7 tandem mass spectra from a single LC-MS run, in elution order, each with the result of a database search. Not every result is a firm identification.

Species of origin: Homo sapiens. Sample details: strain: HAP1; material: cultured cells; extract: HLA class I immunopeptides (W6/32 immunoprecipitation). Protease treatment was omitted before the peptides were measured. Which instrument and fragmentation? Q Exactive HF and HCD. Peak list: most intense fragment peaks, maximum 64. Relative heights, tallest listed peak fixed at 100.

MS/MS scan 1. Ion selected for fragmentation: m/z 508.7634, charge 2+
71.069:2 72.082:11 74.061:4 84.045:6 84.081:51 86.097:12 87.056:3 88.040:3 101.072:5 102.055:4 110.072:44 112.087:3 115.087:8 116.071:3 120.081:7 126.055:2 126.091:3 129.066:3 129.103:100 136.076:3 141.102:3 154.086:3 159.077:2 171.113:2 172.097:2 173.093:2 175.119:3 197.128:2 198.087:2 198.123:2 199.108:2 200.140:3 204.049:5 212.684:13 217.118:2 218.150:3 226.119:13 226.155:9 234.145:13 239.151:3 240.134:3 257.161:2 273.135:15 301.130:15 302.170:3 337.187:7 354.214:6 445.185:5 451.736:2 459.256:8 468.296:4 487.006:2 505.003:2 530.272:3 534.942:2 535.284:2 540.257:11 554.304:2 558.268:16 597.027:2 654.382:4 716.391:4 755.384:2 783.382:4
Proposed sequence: HYGSLPQKS
Posterior probability: 0.60
Other possibilities: none found
Peak assignments:
- 84.045: Imm-Q-NH3
- 84.081: Imm-K-NH3
- 86.097: Imm-L/I
- 88.040: y(1)-H2O
- 101.072: Imm-Q
- 110.072: Imm-H
- 136.076: Imm-Y
- 217.118: y(2)-NH3
- 234.145: y(2)
- 273.135: a(2)
- 301.130: b(2)
- 354.214: internal PQK
- 445.185: b(4)
- 459.256: y(4)
- 530.272: a(5)
- 540.257: b(5)-H2O
- 558.268: b(5)
- 716.391: y(7)
- 755.384: a(7)
- 783.382: b(7)

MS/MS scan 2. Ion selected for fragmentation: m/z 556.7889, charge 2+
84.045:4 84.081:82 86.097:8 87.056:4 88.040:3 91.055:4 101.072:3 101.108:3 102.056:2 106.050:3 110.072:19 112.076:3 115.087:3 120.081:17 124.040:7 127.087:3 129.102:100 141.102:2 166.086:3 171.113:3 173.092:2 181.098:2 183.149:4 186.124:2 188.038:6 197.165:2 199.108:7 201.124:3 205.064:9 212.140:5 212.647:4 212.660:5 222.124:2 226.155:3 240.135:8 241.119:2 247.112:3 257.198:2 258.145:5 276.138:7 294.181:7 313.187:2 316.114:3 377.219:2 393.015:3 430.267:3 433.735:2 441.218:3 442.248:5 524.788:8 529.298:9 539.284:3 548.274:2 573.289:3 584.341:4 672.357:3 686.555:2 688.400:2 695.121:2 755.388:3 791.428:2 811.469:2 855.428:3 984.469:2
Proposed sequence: KESEVVM(+15.99)KF
Posterior probability: 0.90
Other possibilities: none found
Backbone bonds with an ion: 6 of 8
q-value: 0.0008
Order taken from the database: S3-V5
Peak assignments:
- 84.045: Imm-E-H2O
- 84.081: Imm-K-NH3
- 101.108: a(1)
- 102.056: Imm-E
- 120.081: Imm-F
- 166.086: y(1)
- 240.135: b(2)-H2O
- 241.119: b(2)-NH3
- 258.145: b(2)
- 294.181: y(2)
- 377.219: y(3)-CH4SO
- 441.218: y(3)
- 524.788: parent-CH4SO 2+
- 548.274: parent-NH3 2+
- 573.289: b(5)
- 672.357: b(6)
- 791.428: y(7)-CH4SO
- 855.428: y(7)
- 984.469: y(8)

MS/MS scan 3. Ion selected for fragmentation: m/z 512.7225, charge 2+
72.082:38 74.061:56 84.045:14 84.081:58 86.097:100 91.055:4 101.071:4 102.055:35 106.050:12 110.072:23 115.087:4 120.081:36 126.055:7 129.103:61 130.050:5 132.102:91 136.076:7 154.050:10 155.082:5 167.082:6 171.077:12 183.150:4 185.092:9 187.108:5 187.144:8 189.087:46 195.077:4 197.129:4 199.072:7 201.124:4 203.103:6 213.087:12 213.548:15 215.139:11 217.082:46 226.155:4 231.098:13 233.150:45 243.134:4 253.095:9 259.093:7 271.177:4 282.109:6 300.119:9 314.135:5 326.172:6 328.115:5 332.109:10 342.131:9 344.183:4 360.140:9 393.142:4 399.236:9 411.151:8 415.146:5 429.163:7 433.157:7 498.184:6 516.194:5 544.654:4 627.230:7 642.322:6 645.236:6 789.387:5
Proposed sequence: SEDTTEETL
Posterior probability: 0.95
Other possibilities: none found
Backbone bonds with an ion: 5 of 8
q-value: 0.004
Order taken from the database: S1-E2, T5-E7
Peak assignments:
- 74.061: Imm-T
- 84.045: Imm-E-H2O
- 86.097: Imm-L/I
- 102.055: Imm-E
- 132.102: y(1)
- 189.087: a(2)
- 199.072: b(2)-H2O
- 215.139: y(2)-H2O
- 217.082: b(2)
- 233.150: y(2)
- 332.109: b(3)
- 342.131: internal TEE-H2O
- 344.183: y(3)-H2O
- 360.140: internal TEE
- 415.146: b(4)-H2O
- 433.157: b(4)
- 516.194: b(5)-H2O
- 645.236: b(6)-H2O

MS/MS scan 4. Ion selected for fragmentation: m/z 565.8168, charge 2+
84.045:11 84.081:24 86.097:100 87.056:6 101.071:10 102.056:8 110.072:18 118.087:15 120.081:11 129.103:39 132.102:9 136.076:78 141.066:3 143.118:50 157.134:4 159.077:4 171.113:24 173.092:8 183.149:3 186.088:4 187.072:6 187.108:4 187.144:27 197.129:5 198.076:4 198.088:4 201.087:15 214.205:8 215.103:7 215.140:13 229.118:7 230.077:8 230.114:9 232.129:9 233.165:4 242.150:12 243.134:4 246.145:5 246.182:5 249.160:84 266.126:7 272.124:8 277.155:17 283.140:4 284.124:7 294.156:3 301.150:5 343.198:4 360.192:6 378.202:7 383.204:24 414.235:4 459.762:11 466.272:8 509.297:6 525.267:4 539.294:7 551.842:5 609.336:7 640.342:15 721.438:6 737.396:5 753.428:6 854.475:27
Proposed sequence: YITLTGVHQV
Posterior probability: 0.99
Other possibilities: none found
Backbone bonds with an ion: 7 of 9
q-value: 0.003
Order taken from the database: Y1-I2, G6-V7
Peak assignments:
- 84.045: Imm-Q-NH3
- 86.097: Imm-L/I
- 101.071: Imm-Q
- 110.072: Imm-H
- 118.087: y(1)
- 136.076: Imm-Y
- 141.066: internal TG-H2O
- 159.077: internal TG
- 187.144: internal IT-CO
- 197.129: internal IT-H2O
- 215.140: internal IT
- 229.118: y(2)-NH3
- 246.145: y(2)
- 249.160: a(2)
- 266.126: internal HQ
- 277.155: b(2)
- 294.156: internal GVH
- 360.192: b(3)-H2O
- 378.202: b(3)
- 383.204: y(3)
- 539.294: y(5)
- 640.342: y(6)
- 753.428: y(7)
- 854.475: y(8)

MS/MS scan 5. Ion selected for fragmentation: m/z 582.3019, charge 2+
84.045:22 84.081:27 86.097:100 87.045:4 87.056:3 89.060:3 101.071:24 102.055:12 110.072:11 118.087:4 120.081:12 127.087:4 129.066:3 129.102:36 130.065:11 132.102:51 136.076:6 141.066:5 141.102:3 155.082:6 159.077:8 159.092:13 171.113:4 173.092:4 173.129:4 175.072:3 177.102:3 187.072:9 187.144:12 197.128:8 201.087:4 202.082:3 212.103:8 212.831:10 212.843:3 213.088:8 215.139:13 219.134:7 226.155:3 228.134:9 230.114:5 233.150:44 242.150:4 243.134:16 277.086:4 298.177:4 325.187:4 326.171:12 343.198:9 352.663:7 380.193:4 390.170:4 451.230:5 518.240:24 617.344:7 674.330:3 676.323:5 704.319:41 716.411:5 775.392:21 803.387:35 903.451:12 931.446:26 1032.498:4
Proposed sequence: RTMEWVQTI
Posterior probability: 0.95
Other possibilities: none found
Backbone bonds with an ion: 6 of 8
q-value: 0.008
Order taken from the database: R1-M3
Peak assignments:
- 84.045: Imm-E-H2O
- 86.097: Imm-L/I
- 101.071: Imm-Q
- 102.055: Imm-E
- 132.102: y(1)
- 159.092: Imm-W
- 212.103: internal QT-H2O
- 215.139: y(2)-H2O
- 228.134: internal VQ
- 230.114: internal QT
- 233.150: y(2)
- 343.198: y(3)-H2O
- 352.663: b(5) 2+
- 518.240: b(4)
- 676.323: a(5)
- 704.319: b(5)
- 775.392: y(6)
- 803.387: b(6)
- 903.451: a(7)
- 931.446: b(7)
- 1032.498: b(8)

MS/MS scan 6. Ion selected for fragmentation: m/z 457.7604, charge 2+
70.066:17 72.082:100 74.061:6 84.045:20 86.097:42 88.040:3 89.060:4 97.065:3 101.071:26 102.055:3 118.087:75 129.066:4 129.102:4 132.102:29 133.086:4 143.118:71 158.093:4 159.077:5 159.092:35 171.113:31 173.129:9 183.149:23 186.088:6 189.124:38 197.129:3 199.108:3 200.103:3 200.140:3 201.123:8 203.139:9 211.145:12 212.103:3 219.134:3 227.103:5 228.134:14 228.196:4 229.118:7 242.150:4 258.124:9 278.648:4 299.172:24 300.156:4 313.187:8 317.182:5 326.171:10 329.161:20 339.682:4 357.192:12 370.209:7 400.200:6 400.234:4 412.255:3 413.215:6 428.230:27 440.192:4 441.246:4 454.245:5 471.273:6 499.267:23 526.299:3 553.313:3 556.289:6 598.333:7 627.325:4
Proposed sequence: AVWAAVQAV
Posterior probability: 0.98
Other possibilities: none found
Backbone bonds with an ion: 7 of 8
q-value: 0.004
Order taken from the database: A1-V2
Peak assignments:
- 72.082: Imm-V
- 84.045: Imm-Q-NH3
- 101.071: Imm-Q
- 118.087: y(1)
- 143.118: a(2)
- 159.092: Imm-W
- 171.113: b(2)
- 189.124: y(2)
- 200.103: internal QA
- 200.140: internal VQ-CO
- 228.134: internal VQ
- 242.150: internal AAV
- 258.124: internal WA
- 299.172: y(3)-H2O
- 300.156: y(3)-NH3
- 317.182: y(3)
- 329.161: internal WAA
- 357.192: b(3)
- 370.209: internal AAVQ
- 400.234: a(4)
- 428.230: b(4)
- 471.273: a(5)
- 499.267: b(5)
- 598.333: b(6)

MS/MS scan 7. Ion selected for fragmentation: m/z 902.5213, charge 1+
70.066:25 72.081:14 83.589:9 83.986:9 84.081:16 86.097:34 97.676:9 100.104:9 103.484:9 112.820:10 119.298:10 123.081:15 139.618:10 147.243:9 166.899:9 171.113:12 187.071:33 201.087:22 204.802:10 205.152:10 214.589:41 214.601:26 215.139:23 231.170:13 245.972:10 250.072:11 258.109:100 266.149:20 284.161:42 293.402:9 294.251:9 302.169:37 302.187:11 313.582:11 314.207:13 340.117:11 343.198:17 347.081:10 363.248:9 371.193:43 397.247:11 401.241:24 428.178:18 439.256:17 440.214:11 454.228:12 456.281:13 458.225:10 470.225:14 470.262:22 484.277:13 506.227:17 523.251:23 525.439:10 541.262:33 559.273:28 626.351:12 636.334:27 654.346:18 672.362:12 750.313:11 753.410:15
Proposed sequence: GEALSTLVL
Posterior probability: 0.95
Other possibilities: none found
Backbone bonds with an ion: 6 of 8
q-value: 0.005
Order taken from the database: G1-E2, V8-L9
Peak assignments:
- 72.081: Imm-V
- 86.097: Imm-L/I
- 187.071: b(2)
- 231.170: y(2)
- 258.109: b(3)
- 284.161: internal LST-H2O
- 302.169: internal LST
- 314.207: internal TLV
- 343.198: a(4)
- 371.193: b(4)
- 401.241: internal STLV
- 440.214: b(5)-H2O
- 458.225: b(5)
- 541.262: b(6)-H2O
- 559.273: b(6)
- 654.346: b(7)-H2O
- 672.362: b(7)
- 753.410: b(8)-H2O